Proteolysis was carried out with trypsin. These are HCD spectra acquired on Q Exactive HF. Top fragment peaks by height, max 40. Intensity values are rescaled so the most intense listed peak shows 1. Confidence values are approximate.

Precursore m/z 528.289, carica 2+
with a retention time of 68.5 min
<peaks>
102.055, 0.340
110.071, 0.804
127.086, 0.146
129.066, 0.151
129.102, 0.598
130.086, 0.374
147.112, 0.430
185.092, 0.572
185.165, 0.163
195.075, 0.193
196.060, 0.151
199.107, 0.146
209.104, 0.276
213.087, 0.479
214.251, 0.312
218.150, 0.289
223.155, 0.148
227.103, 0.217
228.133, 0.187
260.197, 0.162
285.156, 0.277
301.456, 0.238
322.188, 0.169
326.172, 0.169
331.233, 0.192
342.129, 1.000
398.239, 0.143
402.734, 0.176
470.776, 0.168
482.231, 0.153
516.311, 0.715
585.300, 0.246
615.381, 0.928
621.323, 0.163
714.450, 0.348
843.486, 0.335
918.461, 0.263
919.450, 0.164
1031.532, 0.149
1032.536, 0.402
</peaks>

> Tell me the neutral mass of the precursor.
Applying (m/z − 1.00728) × 2 yields 1054.563 Da.

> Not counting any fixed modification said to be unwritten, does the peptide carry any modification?
No, there is none to report.

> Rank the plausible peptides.
DPEVVGQLAK (99%)

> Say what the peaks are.
102.06	imm. E
129.10	y1-H2O
130.09	y1-NH3
147.11	y1
185.09	a2
195.08	b2-H2O
199.11	internal-PE-CO
213.09	b2
218.15	y2
227.10	internal-PE
285.16	internal-VGQ
326.17	internal-PEV
331.23	y3
342.13	b3
398.24	internal-VGQL
470.78	y9++
516.31	y5
615.38	y6
714.45	y7
843.49	y8

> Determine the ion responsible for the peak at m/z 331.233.
m/z 331.233: y3, the last 3 residues (LAK), charge 1+.

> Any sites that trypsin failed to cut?
There are none.

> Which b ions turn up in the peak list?
b2 and b3.